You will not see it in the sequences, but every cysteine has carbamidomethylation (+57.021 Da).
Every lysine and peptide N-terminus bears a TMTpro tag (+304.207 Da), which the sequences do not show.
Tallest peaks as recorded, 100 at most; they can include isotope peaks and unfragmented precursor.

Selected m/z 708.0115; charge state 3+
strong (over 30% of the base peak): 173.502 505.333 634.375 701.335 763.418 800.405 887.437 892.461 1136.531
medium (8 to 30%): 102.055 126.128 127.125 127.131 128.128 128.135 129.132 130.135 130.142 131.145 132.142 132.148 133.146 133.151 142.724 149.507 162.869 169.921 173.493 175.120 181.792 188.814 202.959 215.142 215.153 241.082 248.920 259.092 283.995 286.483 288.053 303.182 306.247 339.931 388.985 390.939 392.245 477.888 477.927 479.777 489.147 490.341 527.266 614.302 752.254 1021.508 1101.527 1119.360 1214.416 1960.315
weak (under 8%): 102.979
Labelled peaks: 175.120 y1, 303.182 y2, 527.266 y4, 614.302 y5, 701.335 y6, 800.405 y7, 887.437 y8, 1101.527 y10, 392.245 b1, 505.333 b2, 634.375 b3, 763.418 b4, 892.461 b5, 1021.508 b6, 1136.531 b7, 241.082 internal EE-H2O, 259.092 internal EE, 102.055 Imm-E, 126.128 tag reporter, 127.125 tag reporter, 127.131 tag reporter, 128.128 tag reporter, 128.135 tag reporter, 129.132 tag reporter, 130.135 tag reporter, 130.142 tag reporter, 131.145 tag reporter, 132.142 tag reporter, 132.148 tag reporter, 133.146 tag reporter, 133.151 tag reporter
Leading candidate: SIEEEEDVSVSSSHQR (firm)
Precursor mass error: -0.9 ppm; Bond coverage: 14 of 15; Residues the ladder does not order: S13-H14

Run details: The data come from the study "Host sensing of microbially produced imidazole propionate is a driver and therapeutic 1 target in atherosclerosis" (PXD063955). Sample organism: Mus musculus. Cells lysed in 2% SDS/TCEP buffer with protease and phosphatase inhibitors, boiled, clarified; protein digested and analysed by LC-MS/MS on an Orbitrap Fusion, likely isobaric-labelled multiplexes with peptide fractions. Cleavage enzyme: trypsin. For these measurements the instrument was Orbitrap Fusion and fragmentation was done by HCD.